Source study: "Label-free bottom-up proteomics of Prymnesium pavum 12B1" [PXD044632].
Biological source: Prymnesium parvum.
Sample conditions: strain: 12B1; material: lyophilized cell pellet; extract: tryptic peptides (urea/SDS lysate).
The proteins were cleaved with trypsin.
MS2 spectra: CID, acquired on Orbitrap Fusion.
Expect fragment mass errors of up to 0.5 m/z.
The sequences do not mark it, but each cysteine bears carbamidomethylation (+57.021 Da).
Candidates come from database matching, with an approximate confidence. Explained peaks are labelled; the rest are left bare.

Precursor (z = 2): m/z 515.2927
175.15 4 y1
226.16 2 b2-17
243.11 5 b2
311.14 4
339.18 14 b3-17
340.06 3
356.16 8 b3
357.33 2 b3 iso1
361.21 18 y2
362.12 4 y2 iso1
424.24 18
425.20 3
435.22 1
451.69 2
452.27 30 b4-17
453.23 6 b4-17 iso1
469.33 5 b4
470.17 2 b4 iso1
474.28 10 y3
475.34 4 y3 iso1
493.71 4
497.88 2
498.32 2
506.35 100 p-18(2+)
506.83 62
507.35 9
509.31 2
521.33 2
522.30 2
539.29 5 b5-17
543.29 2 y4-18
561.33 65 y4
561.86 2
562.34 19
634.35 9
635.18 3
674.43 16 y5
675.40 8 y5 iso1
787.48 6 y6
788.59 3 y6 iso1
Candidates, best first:
* QNLISLWR [0.99]
Modifications: none; Monoisotopic mass: 1028.5767 Da; Intensity explained: 68%; Cleavages seen: 6 of 7; Species: Prymnesium parvum; Measured neutral mass: 1028.571 Da